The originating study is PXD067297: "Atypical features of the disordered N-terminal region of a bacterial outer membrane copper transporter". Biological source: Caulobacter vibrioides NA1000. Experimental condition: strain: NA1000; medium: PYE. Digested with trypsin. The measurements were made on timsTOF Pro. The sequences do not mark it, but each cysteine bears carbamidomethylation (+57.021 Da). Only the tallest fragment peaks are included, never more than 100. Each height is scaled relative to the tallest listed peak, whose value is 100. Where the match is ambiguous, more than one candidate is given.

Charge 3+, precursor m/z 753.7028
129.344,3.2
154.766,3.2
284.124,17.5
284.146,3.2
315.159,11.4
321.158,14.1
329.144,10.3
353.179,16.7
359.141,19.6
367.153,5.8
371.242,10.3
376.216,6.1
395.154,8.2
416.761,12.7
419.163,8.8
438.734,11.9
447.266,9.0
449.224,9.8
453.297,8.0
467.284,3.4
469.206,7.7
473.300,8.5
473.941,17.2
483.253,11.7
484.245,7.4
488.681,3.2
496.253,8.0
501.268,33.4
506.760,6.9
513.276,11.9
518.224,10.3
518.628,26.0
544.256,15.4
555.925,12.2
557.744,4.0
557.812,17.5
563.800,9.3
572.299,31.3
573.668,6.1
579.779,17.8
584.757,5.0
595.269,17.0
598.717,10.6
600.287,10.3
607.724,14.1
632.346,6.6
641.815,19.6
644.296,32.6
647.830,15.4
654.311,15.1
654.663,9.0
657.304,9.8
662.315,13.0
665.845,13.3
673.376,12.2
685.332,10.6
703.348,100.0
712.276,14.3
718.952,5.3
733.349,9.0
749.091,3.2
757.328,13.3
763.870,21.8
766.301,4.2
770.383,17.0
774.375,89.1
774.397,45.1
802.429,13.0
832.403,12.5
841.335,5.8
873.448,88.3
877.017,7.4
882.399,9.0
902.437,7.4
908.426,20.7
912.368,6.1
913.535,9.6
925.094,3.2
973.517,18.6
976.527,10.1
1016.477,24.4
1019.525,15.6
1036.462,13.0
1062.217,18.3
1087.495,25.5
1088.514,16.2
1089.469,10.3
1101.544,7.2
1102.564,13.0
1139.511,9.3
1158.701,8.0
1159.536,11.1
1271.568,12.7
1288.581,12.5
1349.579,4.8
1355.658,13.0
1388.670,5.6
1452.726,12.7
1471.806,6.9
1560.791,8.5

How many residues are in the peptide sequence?
23 amino acid residues.

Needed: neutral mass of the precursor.
From (m/z − 1.00728) × 3 we get 2258.087 Da.

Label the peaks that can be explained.
y5 501.268, y6 +A 572.299, y7 +M 703.348, y8 +A 774.375, y9 +V 873.448, y11 +EV 1101.544, y16²⁺ 763.870, b3 +VYL 376.216, b4 +A 447.266, b7 +NGD 733.349, b10 +PEG 1016.477, b11 +A 1087.495, y3-H2O 315.159, y5-H2O 483.253, y5-NH3 484.245, y7-H2O 685.332, y14-H2O²⁺ 641.815, int(PEG) 284.124, int(EGAA) 329.144

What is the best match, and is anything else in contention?
VYLANGDPEGAAEVVAMAPADAK
Posterior probability: 0.99
Also possible: none in contention

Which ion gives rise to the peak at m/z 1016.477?
m/z 1016.477 = b10; the first 10 residues (VYLANGDPEG), charge 1+.

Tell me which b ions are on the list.
b3, b4, b7, b10 and b11.